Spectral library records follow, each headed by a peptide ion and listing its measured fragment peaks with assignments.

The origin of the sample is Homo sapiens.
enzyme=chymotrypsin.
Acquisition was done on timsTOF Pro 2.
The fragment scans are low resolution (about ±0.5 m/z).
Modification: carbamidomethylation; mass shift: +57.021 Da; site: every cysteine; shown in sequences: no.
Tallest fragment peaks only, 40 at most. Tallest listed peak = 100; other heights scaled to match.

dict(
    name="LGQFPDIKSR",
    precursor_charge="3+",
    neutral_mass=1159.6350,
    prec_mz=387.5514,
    mz=[231.15,248.17,262.18,285.17,294.69,299.20,321.60,333.18,349.23,358.24,358.74,366.17,373.25,374.25,390.28,412.93,431.77,432.27,454.29,460.29,476.29,486.33,486.79,487.29,503.36,504.36,507.78,516.30,524.31,524.81,601.37,618.38,619.37,688.45,697.41,715.42,716.43,717.43,862.48,863.48],
    I=[5,4,4,4,4,4,3,4,4,10,3,4,4,4,17,3,19,11,5,3,3,5,5,7,25,5,4,9,13,3,3,42,8,4,4,100,44,5,9,13],
    label=["","","y2","","","b3","","","","y6^2+","","","y3-NH3","","y3","","y7^2+","","","","","y4-NH3","","","y4","y4 isotope","","","y9^2+","","y5-NH3","y5","y5 isotope","","y6-H2O","y6","y6 isotope","","y7",""]
)
Posterior probability: 99%

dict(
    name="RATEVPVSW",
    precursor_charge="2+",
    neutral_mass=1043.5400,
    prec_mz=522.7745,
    mz=[246.16,274.16,284.19,292.16,293.16,327.71,413.32,414.24,421.69,430.28,431.28,458.26,462.31,488.28,489.28,501.96,502.81,513.80,514.72,529.33,529.36,557.33,558.33,559.33,559.62,626.37,654.37,709.42,725.44,726.44,727.45,753.44,753.47,754.44,755.44,813.47,822.45,823.45,840.46,841.46],
    I=[3,4,6,26,8,4,3,3,2,6,3,9,3,28,4,2,3,4,3,18,3,87,27,3,4,3,4,3,39,13,4,100,6,47,9,4,4,9,60,16],
    label=["","y2-H2O","","y2","","","","","","a4","","b4","","y4","y4 isotope","","","precursor-H2O^2+","","a5","","b5","b5 isotope","","","a6","b6","","a7","","","b7","","","","","b8-H2O","b8-NH3","b8","b8 isotope"]
)
Posterior probability: 99%

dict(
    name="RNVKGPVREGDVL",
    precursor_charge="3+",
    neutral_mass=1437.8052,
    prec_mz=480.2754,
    mz=[370.25,387.28,403.58,403.92,404.25,427.27,427.61,436.61,454.31,458.23,495.29,498.34,499.35,527.36,542.63,547.34,561.30,568.86,569.36,580.31,596.34,596.84,604.85,605.35,605.85,606.35,640.39,640.89,645.87,646.37,654.34,654.38,654.88,655.38,711.35,712.36,787.44,788.40,941.50,942.51],
    I=[5,6,29,8,4,10,7,4,3,3,3,5,5,3,6,3,3,4,3,4,9,5,100,79,26,5,8,3,3,4,6,42,23,4,10,4,3,4,7,8],
    label=["b3","","b11^3+ or y4","","","","","","b8^2+","","","b4","","","","b10^2+","","","","","","","b11^2+","","","","","","","","","b12^2+","","","","","y7","","y9",""]
)
Posterior probability: 99%

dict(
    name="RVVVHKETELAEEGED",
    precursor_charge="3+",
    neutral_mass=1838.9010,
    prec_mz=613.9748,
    mz=[245.11,320.14,449.18,454.34,507.63,507.97,526.64,526.97,539.83,560.32,560.65,569.65,569.99,570.32,575.34,591.39,596.37,596.87,607.99,608.33,631.88,632.39,632.88,682.40,687.40,696.40,696.90,697.40,751.91,760.92,761.42,761.92,780.42,780.92,789.43,789.93,790.43,853.94,854.45,854.95],
    I=[17,13,16,16,23,14,35,26,16,13,12,18,22,13,11,29,52,27,22,23,78,58,20,18,12,99,77,23,17,100,65,29,14,13,91,85,37,44,43,19],
    label=["y2-H2O","y3","y4","b4","","","b14^3+","","b9^2+","","","","","","","b5","b10^2+","","","precursor-H2O^3+","b11^2+","","","","b12-H2O^2+","b12^2+","","","b13-H2O^2+","b13^2+","","","b14-H2O^2+","","b14^2+","","","b15^2+","",""]
)
Posterior probability: 99%

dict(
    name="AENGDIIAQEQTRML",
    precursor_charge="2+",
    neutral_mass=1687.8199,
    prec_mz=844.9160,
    mz=[372.22,419.28,487.20,513.29,520.32,572.29,583.27,584.26,600.28,601.28,621.83,648.37,657.33,659.67,668.35,696.34,705.35,705.85,713.36,713.87,714.37,715.39,728.88,744.89,769.40,774.43,777.40,778.40,784.40,835.93,836.42,836.93,837.41,846.93,905.45,906.46,976.48,977.49,1089.56,1090.56],
    I=[14,14,49,23,36,20,23,20,70,27,13,38,14,12,28,24,14,13,57,42,62,14,13,14,19,14,37,29,27,20,61,20,24,22,36,15,100,51,71,24],
    label=["b4","y3","b5","","y4","a6","b6-NH3","","b6","b6 isotope","","y5","","","","b7-NH3","","","b7","b13^2+","","","","y13^2+","","","y6","","b8","precursor-H2O^2+","","","","","y7","y7 isotope","y8","y8 isotope","y9","y9 isotope"]
)
Posterior probability: 99%